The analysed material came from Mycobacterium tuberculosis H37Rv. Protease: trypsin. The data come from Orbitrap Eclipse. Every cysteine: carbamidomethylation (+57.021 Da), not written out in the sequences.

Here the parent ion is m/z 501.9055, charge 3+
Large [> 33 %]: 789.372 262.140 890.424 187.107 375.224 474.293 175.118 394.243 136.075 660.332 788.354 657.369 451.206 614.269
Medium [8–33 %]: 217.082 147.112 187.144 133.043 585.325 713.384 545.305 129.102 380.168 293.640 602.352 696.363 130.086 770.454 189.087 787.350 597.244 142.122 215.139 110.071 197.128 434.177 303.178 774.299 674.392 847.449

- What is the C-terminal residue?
  Lysine (K)

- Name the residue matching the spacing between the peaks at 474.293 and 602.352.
  The separation is 128.059, consistent with glutamine (Q) at residue mass 128.059.

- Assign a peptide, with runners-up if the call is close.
    NQHAYCQQVLDK - 99%

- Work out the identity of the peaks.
  immonium H (110.071) | y1-18 (129.102) | y1-17 (130.086) | immonium C(cam) (133.043) | immonium Y (136.075) | y1 (147.112) | y2 (262.140) | y3 (375.224) | b3 (380.168) | b4-17 (434.177) | b4 (451.206) | y4 (474.293) | y5-17 (585.325) | b5-17 (597.244) | y5 (602.352) | b5 (614.269) | y6-17 (713.384) | b6 (774.299)

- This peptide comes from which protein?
  Methoxy mycolic acid synthase MmaA3 (mmaA3, P0CH91), residues 104 to 115.

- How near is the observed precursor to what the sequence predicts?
  Error +0.7 ppm vs. calculated m/z 501.9051.